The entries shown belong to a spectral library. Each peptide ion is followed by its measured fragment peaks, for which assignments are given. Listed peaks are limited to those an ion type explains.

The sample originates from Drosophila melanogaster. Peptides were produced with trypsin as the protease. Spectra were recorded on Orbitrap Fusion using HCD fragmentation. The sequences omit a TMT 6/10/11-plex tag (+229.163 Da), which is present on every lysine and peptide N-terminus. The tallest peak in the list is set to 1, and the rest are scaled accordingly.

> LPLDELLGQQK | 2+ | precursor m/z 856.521
183.149;0.047 int. PL-CO
211.144;0.030 int. PL
230.169;1.000 cleaved tag
315.258;0.443 a(1)
326.170;0.084 int. PLD
343.253;0.592 b(1)
358.160;0.044 int. LDE
376.274;0.196 y(1)
440.305;0.033 b(2)
455.212;0.103 int. PLDE
471.243;0.017 int. LDEL
487.306;0.037 y(2)-NH3
504.333;0.156 y(2)
553.390;0.035 b(3)
568.296;0.086 int. PLDEL
615.363;0.028 y(3)-NH3
632.391;0.083 y(3)
668.416;0.234 b(4)
672.386;0.047 y(4)-NH3
681.379;0.037 int. PLDELL
685.396;0.017 y(10)²⁺
689.412;0.393 y(4)
769.464;0.024 a(5)
785.468;0.019 y(5)-NH3
797.458;0.138 b(5)
802.496;0.219 y(5)
848.011;0.023 precursor-NH3²⁺
882.547;0.031 a(6)
910.542;0.103 b(6)
915.580;0.093 y(6)
1023.626;0.074 b(7)
1026.613;0.030 y(7)-H2O
1027.599;0.017 y(7)-NH3
1044.622;0.162 y(7)
1080.646;0.032 b(8)
1159.648;0.089 y(8)
1208.705;0.037 b(9)
1272.732;0.029 y(9)
1336.762;0.018 b(10)
1351.774;0.017 y(10)-H2O
1352.760;0.036 y(10)-NH3
1369.784;0.381 y(10)
Conf.: firm

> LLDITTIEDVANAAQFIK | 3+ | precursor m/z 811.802
186.087;0.152 int. AN
187.144;0.077 int. IT-CO
200.102;0.066 int. AQ
215.138;0.093 int. IT
230.169;0.272 cleaved tag
243.133;0.053 int. IE
245.076;0.085 int. ED
257.124;0.168 int. ANA
343.253;0.113 b(1)
347.170;0.042 int. AQF
356.192;0.048 int. VANA
358.160;0.170 int. IED
376.274;1.000 y(1)
456.337;0.106 b(2)
459.207;0.089 int. TIED
489.358;0.821 y(2)
571.363;0.637 b(3)
636.426;0.798 y(3)
684.447;0.460 b(4)
746.475;0.071 y(4)-H2O
747.456;0.205 y(4)-NH3
764.485;0.464 y(4)
767.484;0.199 b(5)-H2O
785.495;0.504 b(5)
835.522;0.558 y(5)
858.550;0.043 a(6)
868.532;0.688 b(6)-H2O
886.542;0.808 b(6)
906.559;0.159 y(6)
971.632;0.038 a(7)
981.615;0.193 b(7)-H2O
999.625;0.217 b(7)
1003.574;0.042 y(7)-NH3
1020.601;0.225 y(7)
1074.609;0.045 y(8)-NH3
1091.638;0.169 y(8)
1128.667;0.189 b(8)
1225.684;0.042 b(9)-H2O
1243.694;0.751 b(9)
1342.761;0.098 b(10)
1413.798;0.066 b(11)
Conf.: firm

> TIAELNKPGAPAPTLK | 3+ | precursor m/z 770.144
226.119;0.048 int. PGA
230.170;1.000 cleaved tag
287.192;0.050 y(3)-NH3²⁺
303.223;0.097 a(1)
331.218;0.295 b(1)
344.234;0.070 y(4)²⁺
376.276;0.385 y(1)
394.208;0.038 int. PGAPA
416.307;0.069 a(2)
444.302;0.191 b(2)
472.308;0.034 int. NK
489.360;0.150 y(2)
515.340;0.159 b(3)
590.408;0.056 y(3)
614.888;0.314 b(7)²⁺
644.383;0.272 b(4)
687.461;0.632 y(4)
691.926;0.155 b(9)²⁺
692.427;0.174 b(9)²⁺+i
719.466;0.042 y(10)²⁺
719.966;0.054 y(10)²⁺+i
727.444;0.229 b(10)²⁺
727.945;0.284 b(10)²⁺+i
757.468;0.133 b(5)
758.499;0.072 y(5)
764.477;0.059 precursor-NH3³⁺
811.488;0.073 b(12)²⁺
811.991;0.120 b(12)²⁺+i
855.552;0.464 y(6)
871.510;0.120 b(6)
888.537;0.107 y(13)-H2O²⁺
926.590;0.045 y(7)
983.611;0.046 y(8)
1080.663;0.255 y(9)
1228.774;0.032 b(7)
1229.775;0.036 b(7)+i
Conf.: firm

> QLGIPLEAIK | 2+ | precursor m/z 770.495
183.149;0.054 int. IP-CO
211.143;0.056 int. IP
230.170;0.955 cleaved tag
330.233;0.227 a(1)
340.185;0.080 int. PLE
358.228;0.595 b(1)
376.275;0.748 y(1)
411.223;0.141 int. PLEA
443.316;0.077 a(2)
471.311;0.246 b(2)
489.358;0.262 y(2)
524.307;0.047 int. PLEAI
528.333;1.000 b(3)
560.395;0.261 y(3)
613.422;0.367 a(4)
641.417;0.686 b(4)
689.440;0.123 y(4)
761.983;0.133 precursor-NH3²⁺
851.554;0.048 b(6)
899.574;0.938 y(6)
980.596;0.083 b(7)
1012.659;0.047 y(7)
1051.630;0.057 b(8)
1052.635;0.068 b(8)+i
1069.679;0.102 y(8)
1070.681;0.123 y(8)+i
1182.765;0.072 y(9)
1183.768;0.092 y(9)+i
Conf.: firm

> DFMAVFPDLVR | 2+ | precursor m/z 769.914
120.081;0.259 F immonium
158.092;0.111 y(1)-NH3
175.118;0.772 y(1)
213.086;0.291 int. PD
230.169;0.737 cleaved tag
257.160;0.043 y(2)-NH3
274.186;0.100 y(2)
326.170;0.203 int. PDL
345.196;0.616 b(1)
360.154;0.048 int. FPD
370.244;0.049 y(3)-NH3
387.270;0.983 y(3)
425.237;0.048 int. PDLV
464.269;0.167 a(2)
485.269;0.043 y(4)-NH3
492.264;0.391 b(2)
582.323;0.143 y(5)-NH3
595.309;0.148 a(3)
599.347;0.183 y(5)
623.304;0.489 b(3)
666.345;0.098 a(4)
694.341;1.000 b(4)
729.391;0.091 y(6)-NH3
746.417;0.138 y(6)
765.414;0.059 a(5)
793.409;0.857 b(5)
845.485;0.129 y(7)
912.481;0.051 a(6)
916.523;0.238 y(8)
940.477;0.497 b(6)
1047.562;0.241 y(9)
1152.554;0.275 b(8)
1194.630;0.446 y(10)
Conf.: firm

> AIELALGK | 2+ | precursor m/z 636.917
185.128;0.017 int. LA
215.138;0.017 int. IE-CO
230.170;1.000 cleaved tag
243.133;0.044 int. IE
273.212;0.285 a(1)
301.206;0.732 b(1)
314.170;0.028 int. ELA
356.217;0.025 int. IEL
376.275;0.291 y(1)
386.295;0.158 a(2)
414.290;0.417 b(2)
427.254;0.028 int. IELA
433.296;0.607 y(2)
515.338;0.124 a(3)
543.332;0.850 b(3)
546.380;0.474 y(3)
617.417;0.552 y(4)
627.912;0.060 precursor-H2O²⁺
628.421;0.096 a(4)
656.416;0.574 b(4)
699.458;0.064 a(5)
727.453;0.738 b(5)
730.500;0.395 y(5)
812.543;0.037 a(6)
840.537;0.338 b(6)
859.543;0.408 y(6)
897.559;0.114 b(7)
972.627;0.300 y(7)
Conf.: firm